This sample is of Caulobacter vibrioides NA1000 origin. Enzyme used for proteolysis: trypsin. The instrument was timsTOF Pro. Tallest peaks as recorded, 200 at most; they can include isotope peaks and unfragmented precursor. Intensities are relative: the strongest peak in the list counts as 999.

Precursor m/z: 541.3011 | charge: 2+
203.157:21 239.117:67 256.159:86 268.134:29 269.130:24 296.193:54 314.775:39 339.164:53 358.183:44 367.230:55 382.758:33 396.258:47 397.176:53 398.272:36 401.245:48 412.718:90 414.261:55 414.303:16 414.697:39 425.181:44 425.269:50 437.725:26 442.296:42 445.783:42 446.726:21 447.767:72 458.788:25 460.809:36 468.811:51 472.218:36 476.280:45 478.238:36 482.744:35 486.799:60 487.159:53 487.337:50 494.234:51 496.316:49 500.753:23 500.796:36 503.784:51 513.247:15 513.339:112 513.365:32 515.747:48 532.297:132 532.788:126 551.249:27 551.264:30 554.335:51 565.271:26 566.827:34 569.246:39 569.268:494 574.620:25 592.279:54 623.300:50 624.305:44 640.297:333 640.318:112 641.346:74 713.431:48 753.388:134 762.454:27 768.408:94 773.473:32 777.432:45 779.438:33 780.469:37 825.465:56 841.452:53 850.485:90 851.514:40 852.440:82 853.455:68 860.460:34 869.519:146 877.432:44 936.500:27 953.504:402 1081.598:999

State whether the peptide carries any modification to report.
No, nothing to report.

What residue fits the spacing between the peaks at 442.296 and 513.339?
The step is 71.043; alanine (A) has residue mass 71.037 and matches it.

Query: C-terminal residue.
Glycine (G).

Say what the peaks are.
1081.598,p
569.268,y6
953.504,y10
640.297,y7
869.519,b9
753.388,y8
532.297,p-H2O(2+)
532.788,p-NH3(2+)
513.339,b5
852.440,y9
494.234,internal PTSAH
503.784,b10(2+)
425.269,b4-NH3
496.316,b5-NH3
442.296,b4
851.514,b9-H2O
780.469,b8-H2O
472.218,y5
551.264,y6-H2O

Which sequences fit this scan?
KTVLAPTSAHG
Estimated confidence: near certain, 99%

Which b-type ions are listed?
b4, b5, b9 and b10.